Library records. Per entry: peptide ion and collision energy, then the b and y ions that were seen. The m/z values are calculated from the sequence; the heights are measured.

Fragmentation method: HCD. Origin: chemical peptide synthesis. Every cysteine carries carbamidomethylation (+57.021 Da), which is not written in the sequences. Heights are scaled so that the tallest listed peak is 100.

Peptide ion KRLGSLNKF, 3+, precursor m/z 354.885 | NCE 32
166.086 / 100 "y1"
228.158 / 2 "b4 2+"
261.158 / 10 "y4 2+"
271.674 / 4 "b5 2+"
285.203 / 16 "b2"
294.181 / 36 "y2"
328.216 / 7 "b6 2+"
385.238 / 5 "b7 2+"
408.224 / 34 "y3"
455.309 / 5 "b4"
467.777 / 7 "y8 2+"
521.308 / 8 "y4"
542.341 / 17 "b5"
608.340 / 4 "y5"
655.425 / 24 "b6"
665.362 / 6 "y6"
769.468 / 34 "b7"

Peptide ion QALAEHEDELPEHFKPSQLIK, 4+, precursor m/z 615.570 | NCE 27
147.113 / 12 "y1"
200.103 / 10 "b2"
260.197 / 7 "y2"
313.187 / 5 "b3"
343.216 / 3 "y6 2+"
366.554 / 1 "y9 3+"
390.188 / 1 "b7 2+"
407.263 / 2 "y7 2+"
441.919 / 24 "y11 3+"
479.614 / 9 "y12 3+"
480.797 / 3 "y8 2+"
522.628 / 2 "y13 3+"
549.327 / 16 "y9 2+"
603.984 / 2 "y15 3+"
613.848 / 3 "y10 2+"
649.671 / 27 "y16 3+"
650.326 / 16 "b6"
662.375 / 96 "y11 2+"
685.424 / 21 "y6"
692.685 / 34 "y17 3+"
716.364 / 100 "y18 3+"
718.917 / 11 "y12 2+"
754.058 / 60 "y19 3+"
777.737 / 20 "y20 3+"
783.438 / 9 "y13 2+"
813.519 / 6 "y7"
840.951 / 15 "y14 2+"
905.473 / 14 "y15 2+"
960.588 / 5 "y8"
974.002 / 2 "y16 2+"

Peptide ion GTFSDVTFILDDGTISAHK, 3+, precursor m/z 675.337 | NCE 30
147.113 / 14 "y1"
159.076 / 20 "b2"
284.172 / 12 "y2"
355.209 / 4 "y3"
414.714 / 5 "y8 2+"
442.241 / 23 "y4"
472.228 / 4 "y9 2+"
528.770 / 11 "y10 2+"
555.325 / 4 "y5"
585.312 / 11 "y11 2+"
658.846 / 18 "y12 2+"
709.370 / 19 "y13 2+"
713.394 / 30 "y7"
816.417 / 4 "y15 2+"
828.421 / 27 "y8"
855.388 / 3 "b8"
859.933 / 13 "y16 2+"
933.468 / 9 "y17 2+"
943.448 / 83 "y9"
1056.532 / 100 "y10"
1169.616 / 45 "y11"
1316.684 / 17 "y12"
1417.732 / 10 "y13"

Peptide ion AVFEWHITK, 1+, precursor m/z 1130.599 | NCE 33
147.113 / 2 "y1"
171.113 / 4 "b2"
248.160 / 4 "y2"
318.181 / 11 "b3"
361.245 / 9 "y3"
447.224 / 33 "b4"
498.303 / 40 "y4"
633.303 / 28 "b5"
684.383 / 21 "y5"
770.362 / 100 "b6"
813.425 / 6 "y6"
883.446 / 47 "b7"
960.494 / 8 "y7"
984.494 / 11 "b8"

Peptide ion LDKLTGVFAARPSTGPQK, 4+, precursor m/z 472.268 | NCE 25
147.113 / 5 "y1"
229.118 / 2 "b2"
314.687 / 1 "b6 2+"
338.189 / 1 "y10 3+"
357.213 / 2 "b3"
364.221 / 3 "b7 2+"
372.224 / 1 "y3"
387.212 / 31 "y11 3+"
420.235 / 1 "y12 3+"
429.246 / 1 "y4"
435.743 / 2 "y8 2+"
437.755 / 2 "b8 2+"
471.262 / 36 "y9 2+"
472.925 / 29 "y14 3+"
506.780 / 64 "y10 2+"
553.318 / 6 "y16 3+"
580.315 / 100 "y11 2+"
591.660 / 19 "y17 3+"
628.366 / 18 "b6"
629.849 / 4 "y12 2+"
658.359 / 5 "y13 2+"
708.883 / 4 "y14 2+"
714.378 / 2 "y7"
727.435 / 18 "b7"
765.425 / 4 "y15 2+"
874.503 / 1 "b8"

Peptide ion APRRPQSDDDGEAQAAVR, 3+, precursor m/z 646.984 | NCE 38
169.097 / 5 "b2"
175.119 / 56 "y1"
241.153 / 9 "b4 2+"
274.187 / 8 "y2"
289.680 / 7 "b5 2+"
325.198 / 8 "b3"
345.224 / 13 "y3"
353.709 / 5 "b6 2+"
397.225 / 4 "b7 2+"
416.262 / 33 "y4"
454.738 / 65 "b8 2+"
481.299 / 6 "b4"
512.252 / 77 "b9 2+"
544.320 / 27 "y5"
569.765 / 100 "b10 2+"
598.276 / 15 "b11 2+"
615.357 / 63 "y6"
662.797 / 54 "b12 2+"
681.300 / 3 "y13 2+"
698.316 / 30 "b13 2+"
744.400 / 12 "y7"
762.345 / 41 "b14 2+"
797.864 / 30 "b15 2+"
801.421 / 87 "y8"
807.877 / 13 "y15 2+"
833.382 / 25 "b16 2+"
882.917 / 5 "b17 2+"
916.448 / 43 "y9"
1031.475 / 29 "y10"
1146.502 / 6 "y11"
1233.534 / 6 "y12"
1458.646 / 5 "y14"

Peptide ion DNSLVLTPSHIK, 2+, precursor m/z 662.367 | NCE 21
147.113 / 5 "y1"
230.077 / 13 "b2"
260.197 / 4 "y2"
317.109 / 24 "b3"
397.256 / 1 "y3"
430.193 / 35 "b4"
447.774 / 2 "y8 2+"
504.316 / 5 "y9 2+"
529.262 / 38 "b5"
547.832 / 17 "y10 2+"
581.341 / 42 "y5"
604.854 / 7 "y11 2+"
642.346 / 16 "b6"
682.388 / 58 "y6"
743.393 / 12 "b7"
795.472 / 100 "y7"
894.541 / 73 "y8"
1007.625 / 13 "y9"
1064.537 / 4 "b10"
1094.657 / 8 "y10"
1177.621 / 6 "b11"

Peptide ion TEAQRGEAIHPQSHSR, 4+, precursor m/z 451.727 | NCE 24
175.119 / 1 "y1"
231.098 / 10 "b2"
302.135 / 1 "b3"
356.180 / 13 "y6 2+"
422.201 / 1 "b8 2+"
424.710 / 1 "y7 2+"
430.193 / 1 "b4"
440.221 / 1 "b12 3+"
458.904 / 1 "y12 3+"
469.232 / 1 "b13 3+"
486.242 / 2 "y4"
501.591 / 6 "y13 3+"
516.770 / 1 "y9 2+"
525.270 / 100 "y14 3+"
547.273 / 3 "b10 2+"
568.284 / 31 "y15 3+"
609.802 / 1 "y11 2+"
614.300 / 1 "y5"
711.353 / 3 "y6"
843.396 / 1 "b8"
956.480 / 2 "b9"

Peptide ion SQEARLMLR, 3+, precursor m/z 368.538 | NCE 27
175.119 / 16 "y1"
216.098 / 10 "b2"
288.203 / 7 "y2"
344.718 / 4 "y5 2+"
380.237 / 38 "y6 2+"
419.243 / 8 "y3"
444.758 / 100 "y7 2+"
465.247 / 1 "b8 2+"
508.787 / 24 "y8 2+"
532.328 / 7 "y4"

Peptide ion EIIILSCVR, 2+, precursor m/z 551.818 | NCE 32
175.119 / 10 "y1"
243.134 / 45 "b2"
356.218 / 18 "b3"
434.218 / 5 "y3"
469.302 / 4 "b4"
521.250 / 50 "y4"
634.334 / 100 "y5"
747.418 / 76 "y6"
860.502 / 51 "y7"